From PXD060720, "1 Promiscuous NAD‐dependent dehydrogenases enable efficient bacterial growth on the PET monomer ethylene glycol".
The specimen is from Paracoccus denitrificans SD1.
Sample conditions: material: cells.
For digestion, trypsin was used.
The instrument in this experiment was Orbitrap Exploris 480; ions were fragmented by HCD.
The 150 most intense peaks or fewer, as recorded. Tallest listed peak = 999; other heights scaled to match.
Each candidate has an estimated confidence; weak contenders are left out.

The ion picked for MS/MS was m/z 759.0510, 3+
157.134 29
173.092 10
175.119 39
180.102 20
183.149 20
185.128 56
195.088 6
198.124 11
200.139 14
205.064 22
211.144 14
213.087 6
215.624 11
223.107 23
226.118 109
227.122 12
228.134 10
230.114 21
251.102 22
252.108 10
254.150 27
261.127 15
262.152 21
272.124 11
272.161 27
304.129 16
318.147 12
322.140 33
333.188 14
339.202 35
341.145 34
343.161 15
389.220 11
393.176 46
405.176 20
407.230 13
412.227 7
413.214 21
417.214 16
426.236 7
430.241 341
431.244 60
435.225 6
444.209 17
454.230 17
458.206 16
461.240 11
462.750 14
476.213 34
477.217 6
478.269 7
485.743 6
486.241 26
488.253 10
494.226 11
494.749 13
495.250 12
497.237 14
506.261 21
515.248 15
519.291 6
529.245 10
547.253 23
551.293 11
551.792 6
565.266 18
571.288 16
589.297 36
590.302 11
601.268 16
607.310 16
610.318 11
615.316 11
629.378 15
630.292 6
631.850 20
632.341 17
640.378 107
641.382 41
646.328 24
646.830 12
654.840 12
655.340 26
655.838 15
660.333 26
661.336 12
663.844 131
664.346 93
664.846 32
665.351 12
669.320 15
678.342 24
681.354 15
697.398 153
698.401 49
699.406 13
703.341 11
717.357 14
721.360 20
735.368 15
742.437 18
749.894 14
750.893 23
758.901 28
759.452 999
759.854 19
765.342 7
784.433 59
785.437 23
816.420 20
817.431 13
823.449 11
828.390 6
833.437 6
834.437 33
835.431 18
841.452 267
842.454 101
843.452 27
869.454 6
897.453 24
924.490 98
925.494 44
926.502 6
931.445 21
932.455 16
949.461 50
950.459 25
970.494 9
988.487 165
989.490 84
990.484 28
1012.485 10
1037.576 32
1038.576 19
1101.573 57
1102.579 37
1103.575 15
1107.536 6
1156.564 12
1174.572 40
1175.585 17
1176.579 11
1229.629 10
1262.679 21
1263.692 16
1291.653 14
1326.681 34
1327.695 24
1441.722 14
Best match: IASYATAGVDPQIM[Oxidation]GSGPIPASR
Confidence: 0.99
Could also be: none close
Share of listed intensity explained: 68%
Bond coverage: 20 of 22
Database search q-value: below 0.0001
Protein: Acetyl-CoA acetyltransferase (Pden_2026, A1B3M4)
Protein positions: 274-296
Neutral mass: 2274.131 Da
Stretches of unproven order: I1-A2, P18-I19
Ion assignments: [(157.134, "a_2"), (173.092, "int AT"), (175.119, "y_1"), (183.149, "int PI-CO"), (185.128, "b_2"), (198.124, "int PQ-CO"), (205.064, "int M[Oxidation]G"), (211.144, "int PI"), (213.087, "int DP"), (215.624, "y_4++"), (223.107, "int SY-CO"), (226.118, "int PQ"), (227.122, "int PQ iso1"), (228.134, "int AGV"), (230.114, "int TAG"), (251.102, "int SY"), (254.150, "b_3-H2O"), (261.127, "int IM[Oxidation]"), (262.152, "y_2"), (272.124, "int GVD"), (272.161, "b_3"), (304.129, "int ASY-H2O"), (318.147, "int IM[Oxidation]G"), (322.140, "int ASY"), (333.188, "y_3"), (339.202, "int PQI"), (341.145, "int DPQ"), (343.161, "int AGVD"), (393.176, "int ASYA"), (407.230, "a_4"), (412.227, "y_4-H2O"), (413.214, "y_4-NH3"), (417.214, "b_4-H2O"), (430.241, "y_4"), (431.244, "y_4 iso1"), (435.225, "b_4"), (454.230, "int DPQI"), (462.750, "y_10-CH4SO++"), (478.269, "a_5"), (485.743, "y_10-H2O++"), (486.241, "int PQIM[Oxidation]"), (488.253, "b_5-H2O"), (494.749, "y_10++"), (495.250, "y_10++ iso1"), (506.261, "b_5"), (519.291, "y_11-CH4SO++"), (551.293, "y_11++"), (551.792, "y_11++ iso1"), (589.297, "b_6-H2O"), (590.302, "b_6-H2O iso1"), (607.310, "b_6"), (615.316, "y_12++"), (630.292, "int PQIM[Oxidation]GS"), (631.850, "y_13-CH4SO++"), (640.378, "y_6"), (641.382, "y_6 iso1"), (654.840, "y_13-H2O++"), (660.333, "b_7-H2O"), (661.336, "b_7-H2O iso1"), (663.844, "y_13++"), (664.346, "y_13++ iso1"), (664.846, "y_13++ iso2"), (665.351, "y_13++ iso3"), (678.342, "b_7"), (697.398, "y_7"), (698.401, "y_7 iso1"), (699.406, "y_7 iso2"), (717.357, "b_8-H2O"), (721.360, "y_14++"), (735.368, "b_8"), (784.433, "y_8"), (785.437, "y_8 iso1"), (816.420, "b_9-H2O"), (817.431, "b_9-H2O iso1"), (823.449, "y_9-H2O"), (834.437, "b_9"), (841.452, "y_9"), (842.454, "y_9 iso1"), (843.452, "y_9 iso2"), (924.490, "y_10-CH4SO"), (925.494, "y_10-CH4SO iso1"), (926.502, "y_10-CH4SO iso2"), (931.445, "b_10-H2O"), (932.455, "b_10-H2O iso1"), (949.461, "b_10"), (950.459, "b_10 iso1"), (988.487, "y_10"), (989.490, "y_10 iso1"), (1037.576, "y_11-CH4SO"), (1038.576, "y_11-CH4SO iso1"), (1101.573, "y_11"), (1102.579, "y_11 iso1"), (1103.575, "y_11 iso2"), (1156.564, "b_12-H2O"), (1174.572, "b_12"), (1175.585, "b_12 iso1"), (1176.579, "b_12 iso2"), (1229.629, "y_12"), (1262.679, "y_13-CH4SO"), (1263.692, "y_13-CH4SO iso1"), (1326.681, "y_13"), (1327.695, "y_13 iso1"), (1441.722, "y_14")]